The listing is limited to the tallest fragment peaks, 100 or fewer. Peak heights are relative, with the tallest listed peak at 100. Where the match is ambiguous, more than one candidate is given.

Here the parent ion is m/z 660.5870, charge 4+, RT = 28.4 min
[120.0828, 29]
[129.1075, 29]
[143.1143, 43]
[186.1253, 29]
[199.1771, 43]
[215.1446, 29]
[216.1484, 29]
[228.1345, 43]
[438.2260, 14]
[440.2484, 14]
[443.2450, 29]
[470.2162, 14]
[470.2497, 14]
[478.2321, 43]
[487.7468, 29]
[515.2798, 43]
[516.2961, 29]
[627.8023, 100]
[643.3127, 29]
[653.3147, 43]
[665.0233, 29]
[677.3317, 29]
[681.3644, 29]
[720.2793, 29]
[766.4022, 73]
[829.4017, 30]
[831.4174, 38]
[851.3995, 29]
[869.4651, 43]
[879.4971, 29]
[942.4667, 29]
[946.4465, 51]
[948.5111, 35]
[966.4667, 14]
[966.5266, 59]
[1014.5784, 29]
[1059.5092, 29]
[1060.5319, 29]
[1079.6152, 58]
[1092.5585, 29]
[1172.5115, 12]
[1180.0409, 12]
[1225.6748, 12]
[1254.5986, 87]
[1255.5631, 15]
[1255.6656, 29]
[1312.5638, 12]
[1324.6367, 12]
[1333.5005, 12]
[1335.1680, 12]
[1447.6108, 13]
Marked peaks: 643.31 = y5, 942.47 = y8, 1254.60 = y11, 627.80 = y11 2+, 677.33 = y12 2+, 946.45 = b8, 1059.51 = b9, 120.08 = immonium F
Peptide call: KC[Carbamidomethyl]PFDAINIINVPTNLDAETTHR - strong, 90%
Mods: carbamidomethylation on C2 | Share of listed intensity explained: 23% | Bonds covered: 6 of 22 | Observed mass: 2638.319 Da

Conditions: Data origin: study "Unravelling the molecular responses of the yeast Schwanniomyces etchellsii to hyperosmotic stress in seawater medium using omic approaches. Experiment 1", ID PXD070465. Conditions of this sample: organism: Schwanniomyces etchellsii; strain: CECT 11406; material: yeast cells. Peptides were produced with trypsin as the protease. Spectra were acquired on TripleTOF 6600+.